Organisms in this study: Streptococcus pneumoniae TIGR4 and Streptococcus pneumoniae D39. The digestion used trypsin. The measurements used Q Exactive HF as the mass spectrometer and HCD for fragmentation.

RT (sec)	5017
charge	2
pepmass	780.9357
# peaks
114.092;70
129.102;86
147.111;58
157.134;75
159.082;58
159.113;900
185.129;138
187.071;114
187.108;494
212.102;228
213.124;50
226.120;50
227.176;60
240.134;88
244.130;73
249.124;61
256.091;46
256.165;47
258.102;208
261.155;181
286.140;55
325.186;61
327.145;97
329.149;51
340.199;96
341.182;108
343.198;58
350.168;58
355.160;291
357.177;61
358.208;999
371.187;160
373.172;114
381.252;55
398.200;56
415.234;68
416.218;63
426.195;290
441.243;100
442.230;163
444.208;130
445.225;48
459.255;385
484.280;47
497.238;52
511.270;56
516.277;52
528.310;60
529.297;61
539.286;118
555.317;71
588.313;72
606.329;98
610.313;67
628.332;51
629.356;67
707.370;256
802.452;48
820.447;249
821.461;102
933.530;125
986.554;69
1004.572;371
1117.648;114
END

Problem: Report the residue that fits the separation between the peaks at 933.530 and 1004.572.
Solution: Subtraction gives 71.042, which matches the residue mass of alanine (A) (71.037).

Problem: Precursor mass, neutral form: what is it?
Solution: The m/z less the proton mass (1.00728), all multiplied by 2, is 1559.857 Da.

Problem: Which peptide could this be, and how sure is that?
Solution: SVADAIAILTFTPNK
Assignment confidence: 0.99

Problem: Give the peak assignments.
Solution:
y3: 358.208
a2: 159.113
b2: 187.108
y4: 459.255
y9: 1004.572
b4-H2O: 355.160
b5-H2O: 426.195
y6: 707.370
y7: 820.447
int(PN): 212.102
y2: 261.155
y4-NH3: 442.230
int(AI): 185.129
b5: 444.208
y8: 933.530
b6-H2O: 539.286
b4: 373.172
int(AD): 187.071
y10: 1117.648
y3-NH3: 341.182
y4-H2O: 441.243
y5: 606.329
y3-H2O: 340.199
b3-H2O: 240.134
y1-H2O: 129.102
int(AI-CO): 157.134
y2-NH3: 244.130
y5-H2O: 588.313
y9-H2O: 986.554
b7-H2O: 610.313
int(TF): 249.124
int(VADA): 357.177
int(IL): 227.176
y1: 147.111
int(TFT): 350.168
int(VAD): 286.140
b7: 628.332
y7-H2O: 802.452
int(AIA): 256.165

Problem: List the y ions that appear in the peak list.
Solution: y1, y2, y3, y4, y5, y6, y7, y8, y9 and y10.

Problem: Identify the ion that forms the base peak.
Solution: For m/z 358.208, the assignment is y3: the last 3 residues (PNK), charge 1+.